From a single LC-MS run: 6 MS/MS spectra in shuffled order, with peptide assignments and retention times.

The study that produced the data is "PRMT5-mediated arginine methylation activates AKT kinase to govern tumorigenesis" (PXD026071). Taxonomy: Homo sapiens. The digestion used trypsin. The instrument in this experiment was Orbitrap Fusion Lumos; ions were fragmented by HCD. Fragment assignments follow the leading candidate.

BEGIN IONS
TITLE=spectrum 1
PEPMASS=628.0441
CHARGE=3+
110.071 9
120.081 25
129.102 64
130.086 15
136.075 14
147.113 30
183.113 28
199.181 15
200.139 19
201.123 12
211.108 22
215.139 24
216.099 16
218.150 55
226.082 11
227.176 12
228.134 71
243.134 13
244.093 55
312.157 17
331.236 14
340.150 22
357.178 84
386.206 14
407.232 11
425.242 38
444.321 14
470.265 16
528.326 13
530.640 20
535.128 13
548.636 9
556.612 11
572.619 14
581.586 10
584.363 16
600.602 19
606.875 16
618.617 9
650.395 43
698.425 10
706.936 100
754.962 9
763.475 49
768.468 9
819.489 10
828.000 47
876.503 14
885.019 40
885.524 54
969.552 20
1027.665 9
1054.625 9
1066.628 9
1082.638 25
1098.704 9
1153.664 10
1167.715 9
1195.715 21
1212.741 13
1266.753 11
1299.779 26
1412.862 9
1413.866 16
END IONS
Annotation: y_1-H2O 129.102 | y_1-NH3 130.086 | y_1 147.113 | IL-CO internal 199.181 | a_2 200.139 | y_2-NH3 201.123 | b_2-NH3 211.108 | EI-CO internal 215.139 | NE-CO internal 216.099 | y_2 218.150 | NE-H2O internal 226.082 | IL internal 227.176 | b_2 228.134 | EI internal 243.134 | NE internal 244.093 | y_3 331.236 | b_3-NH3 340.150 | b_3 357.178 | LSNA internal 386.206 | y_4 444.321 | b_4 470.265 | y_11²⁺ 606.875 | y_12²⁺ 650.395 | y_13-NH3²⁺ 698.425 | y_13²⁺ 706.936 | y_14-NH3²⁺ 754.962 | y_14²⁺ 763.475 | y_7-H2O 768.468 | y_15-NH3²⁺ 819.489 | y_15²⁺ 828.000 | y_16-NH3²⁺ 876.503 | y_16²⁺ 885.019 | y_16²⁺ isotope 885.524 | y_9 1027.665 | y_10 1098.704 | y_11-NH3 1195.715 | y_11 1212.741 | y_12 1299.779 | y_13 1412.862 | y_13 isotope 1413.866
Match: INEILSNALKRGEIIAK (very strong)
Retention time: 100.1 min

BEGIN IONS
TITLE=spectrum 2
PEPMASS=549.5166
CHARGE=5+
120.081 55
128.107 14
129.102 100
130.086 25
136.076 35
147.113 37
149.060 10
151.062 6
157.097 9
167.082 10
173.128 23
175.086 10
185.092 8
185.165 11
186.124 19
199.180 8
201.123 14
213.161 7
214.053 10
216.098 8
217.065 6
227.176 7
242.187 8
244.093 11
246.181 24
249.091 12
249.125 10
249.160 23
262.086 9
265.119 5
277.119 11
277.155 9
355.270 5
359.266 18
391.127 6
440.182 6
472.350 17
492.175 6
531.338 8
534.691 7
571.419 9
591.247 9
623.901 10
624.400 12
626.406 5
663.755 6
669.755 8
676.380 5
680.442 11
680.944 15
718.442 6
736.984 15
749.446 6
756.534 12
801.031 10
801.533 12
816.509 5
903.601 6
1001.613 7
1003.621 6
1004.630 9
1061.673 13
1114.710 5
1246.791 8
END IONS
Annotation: imm. F 120.081 | y_1-H2O 129.102 | y_1-NH3 130.086 | imm. Y 136.076 | y_1 147.113 | a_2 173.128 | VI-CO internal 185.165 | GK internal 186.124 | LL-CO internal 199.180 | b_2 201.123 | VI internal 213.161 | NE-CO internal 216.098 | LL internal 227.176 | LK internal 242.187 | NE internal 244.093 | y_2 246.181 | TM[Oxidation] internal 249.091 | TF internal 249.125 | YL-CO internal 249.160 | M[Oxidation]N internal 262.086 | EF internal 277.119 | YL internal 277.155 | LKL internal 355.270 | y_3 359.266 | M[Oxidation]NE internal 391.127 | FEY internal 440.182 | y_4 472.350 | TM[Oxidation]NE internal 492.175 | y_10²⁺ 531.338 | y_5 571.419 | b_5 591.247 | y_12²⁺ 623.901 | y_12²⁺ isotope 624.400 | y_17³⁺ 626.406 | y_13²⁺ 680.442 | y_13²⁺ isotope 680.944 | y_19³⁺ 718.442 | y_14²⁺ 736.984 | y_7 756.534 | y_15²⁺ 801.031 | y_15²⁺ isotope 801.533 | y_8 903.601 | y_18²⁺ 1003.621 | y_10 1061.673 | y_12 1246.791
Match: VTM[Oxidation]NEFEYLKLLGKGTFGKVILVK (very strong)
Retention time: 133.5 min

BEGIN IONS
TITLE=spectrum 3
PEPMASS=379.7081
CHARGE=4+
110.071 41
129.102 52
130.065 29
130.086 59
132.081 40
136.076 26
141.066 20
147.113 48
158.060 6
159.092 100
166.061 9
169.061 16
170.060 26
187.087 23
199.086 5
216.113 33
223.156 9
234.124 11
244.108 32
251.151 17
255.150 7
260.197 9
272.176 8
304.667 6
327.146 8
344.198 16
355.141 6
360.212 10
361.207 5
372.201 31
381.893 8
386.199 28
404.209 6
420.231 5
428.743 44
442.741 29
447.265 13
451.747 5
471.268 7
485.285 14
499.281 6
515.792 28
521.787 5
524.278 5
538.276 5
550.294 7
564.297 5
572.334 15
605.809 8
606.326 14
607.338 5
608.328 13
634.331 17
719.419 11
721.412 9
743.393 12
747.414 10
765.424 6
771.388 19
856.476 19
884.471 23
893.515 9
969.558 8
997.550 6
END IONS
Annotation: imm. H 110.071 | y_1-H2O 129.102 | y_1-NH3 130.086 | imm. Y 136.076 | y_1 147.113 | imm. W 159.092 | b_2-H2O 169.061 | y_2 260.197 | y_8³⁺ 344.198 | b_3-H2O 355.141 | y_9³⁺ 381.893 | y_7²⁺ 447.265 | KRGE internal 471.268 | y_8²⁺ 515.792 | b_9-H2O²⁺ 538.276 | y_9²⁺ 572.334 | y_6-H2O 747.414 | y_6 765.424 | y_7 893.515
Match: EGWLHKRGEYIK (very strong)
Retention time: 44.5 min

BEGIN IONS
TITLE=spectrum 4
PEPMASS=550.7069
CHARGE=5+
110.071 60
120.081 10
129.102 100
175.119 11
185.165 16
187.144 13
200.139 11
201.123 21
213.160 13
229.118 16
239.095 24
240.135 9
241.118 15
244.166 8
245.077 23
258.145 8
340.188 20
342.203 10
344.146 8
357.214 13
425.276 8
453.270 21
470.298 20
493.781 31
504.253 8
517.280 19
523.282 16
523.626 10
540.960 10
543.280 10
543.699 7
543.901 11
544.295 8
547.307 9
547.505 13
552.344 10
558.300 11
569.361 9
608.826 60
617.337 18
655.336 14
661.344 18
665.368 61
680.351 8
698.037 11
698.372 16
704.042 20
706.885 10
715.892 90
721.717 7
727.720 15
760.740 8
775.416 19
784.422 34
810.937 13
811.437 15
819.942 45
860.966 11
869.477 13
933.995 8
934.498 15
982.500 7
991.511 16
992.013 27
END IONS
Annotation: imm. H 110.071 | y_1 175.119 | VI-CO internal 185.165 | AK internal 200.139 | EV-CO internal 201.123 | VI internal 213.160 | EV internal 229.118 | b_2-H2O 240.135 | b_2-NH3 241.118 | DE internal 245.077 | b_2 258.145 | b_3-NH3 340.188 | EVI internal 342.203 | DEV internal 344.146 | b_3 357.214 | b_4-NH3 453.270 | b_4 470.298 | y_8²⁺ 493.781 | y_4 504.253 | y_13³⁺ 523.282 | parent-NH3⁵⁺ 547.307 | parent-NH3⁵⁺ isotope 547.505 | b_5-NH3 552.344 | y_9²⁺ 558.300 | b_5 569.361 | y_10²⁺ 608.826 | y_5 617.337 | y_17³⁺ 661.344 | y_11²⁺ 665.368 | y_18³⁺ 704.042 | y_12-H2O²⁺ 706.885 | y_12²⁺ 715.892 | y_19³⁺ 727.720 | y_20³⁺ 760.740 | y_13-H2O²⁺ 775.416 | y_13²⁺ 784.422 | y_14-H2O²⁺ 810.937 | y_14-H2O²⁺ isotope 811.437 | y_14²⁺ 819.942 | y_15-NH3²⁺ 860.966 | y_15²⁺ 869.477 | y_16²⁺ 933.995 | y_16²⁺ isotope 934.498 | y_17-H2O²⁺ 982.500 | y_17²⁺ 991.511 | y_17²⁺ isotope 992.013
Match: KEVIVAKDEVAHTLTENRVLQNSR (very strong)
Retention time: 68.2 min

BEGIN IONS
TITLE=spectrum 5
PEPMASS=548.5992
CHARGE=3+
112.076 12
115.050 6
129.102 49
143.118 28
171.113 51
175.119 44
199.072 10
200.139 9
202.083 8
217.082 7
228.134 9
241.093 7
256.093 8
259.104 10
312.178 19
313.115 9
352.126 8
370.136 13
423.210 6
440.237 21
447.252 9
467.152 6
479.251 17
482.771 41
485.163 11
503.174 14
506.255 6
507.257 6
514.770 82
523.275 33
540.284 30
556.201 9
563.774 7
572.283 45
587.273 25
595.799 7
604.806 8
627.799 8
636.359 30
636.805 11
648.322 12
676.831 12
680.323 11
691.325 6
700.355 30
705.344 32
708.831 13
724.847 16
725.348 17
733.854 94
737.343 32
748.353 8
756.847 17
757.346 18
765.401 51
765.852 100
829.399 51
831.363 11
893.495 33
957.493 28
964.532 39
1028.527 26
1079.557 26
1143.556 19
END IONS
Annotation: GG internal 115.050 | a_2 143.118 | b_2 171.113 | y_1 175.119 | SE-H2O internal 199.072 | a_3 200.139 | GGS internal 202.083 | SE internal 217.082 | b_3 228.134 | GGGS internal 259.104 | y_2 312.178 | y_3-NH3 423.210 | y_3 440.237 | y_7-CH4SO²⁺ 447.252 | y_7²⁺ 479.251 | y_8-CH4SO²⁺ 482.771 | y_8-NH3²⁺ 506.255 | y_8²⁺ 514.770 | y_4-CH4SO 523.275 | y_9-CH4SO²⁺ 540.284 | y_9-NH3²⁺ 563.774 | y_9²⁺ 572.283 | y_4 587.273 | y_10-CH4SO²⁺ 604.806 | y_10-H2O²⁺ 627.799 | y_5-CH4SO 636.359 | y_10²⁺ 636.805 | y_11-CH4SO²⁺ 648.322 | y_12-CH4SO²⁺ 676.831 | y_11²⁺ 680.323 | y_5 700.355 | y_13-CH4SO²⁺ 705.344 | y_12²⁺ 708.831 | y_14-CH4SO²⁺ 733.854 | y_13²⁺ 737.343 | y_14-H2O²⁺ 756.847 | y_14-NH3²⁺ 757.346 | y_6-CH4SO 765.401 | y_14²⁺ 765.852 | y_6 829.399 | y_7-CH4SO 893.495 | y_7 957.493 | y_8-CH4SO 964.532 | y_8 1028.527 | y_9-CH4SO 1079.557 | y_9 1143.556
Match: LGGGSEDAKEIM[Oxidation]QHR (very strong)
Retention time: 33.6 min

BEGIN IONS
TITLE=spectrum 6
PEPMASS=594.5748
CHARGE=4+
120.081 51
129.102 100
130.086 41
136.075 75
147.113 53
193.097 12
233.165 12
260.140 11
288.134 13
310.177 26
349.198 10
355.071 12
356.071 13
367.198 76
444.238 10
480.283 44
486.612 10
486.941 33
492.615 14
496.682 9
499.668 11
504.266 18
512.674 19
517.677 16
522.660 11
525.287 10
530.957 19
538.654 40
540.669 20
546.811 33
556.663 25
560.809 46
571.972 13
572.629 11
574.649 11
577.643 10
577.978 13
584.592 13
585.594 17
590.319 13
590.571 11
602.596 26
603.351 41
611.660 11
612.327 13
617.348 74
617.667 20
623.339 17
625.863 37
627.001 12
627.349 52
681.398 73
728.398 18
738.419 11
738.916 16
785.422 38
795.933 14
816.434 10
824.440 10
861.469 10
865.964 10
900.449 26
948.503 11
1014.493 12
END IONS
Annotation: imm. F 120.081 | y_1-H2O 129.102 | y_1-NH3 130.086 | imm. Y 136.075 | y_1 147.113 | a_2 260.140 | b_2 288.134 | y_2 310.177 | b_5²⁺ 349.198 | y_3 367.198 | b_3 444.238 | y_4 480.283 | b_11³⁺ 492.615 | b_7²⁺ 504.266 | b_12³⁺ 530.957 | b_8²⁺ 560.809 | parent-NH3⁴⁺ 590.319 | parent-NH3⁴⁺ isotope 590.571 | b_9²⁺ 617.348 | y_5 627.349 | b_10²⁺ 681.398 | y_6 728.398 | b_11²⁺ 738.419 | b_11²⁺ isotope 738.916 | y_7 785.422 | b_12²⁺ 795.933 | b_13²⁺ 824.440 | b_14-H2O²⁺ 865.964 | y_8 900.449 | b_15²⁺ 948.503 | y_9 1014.493
Match: TWRPRYFLLKNDGTFIGYK (very strong)
Retention time: 105.9 min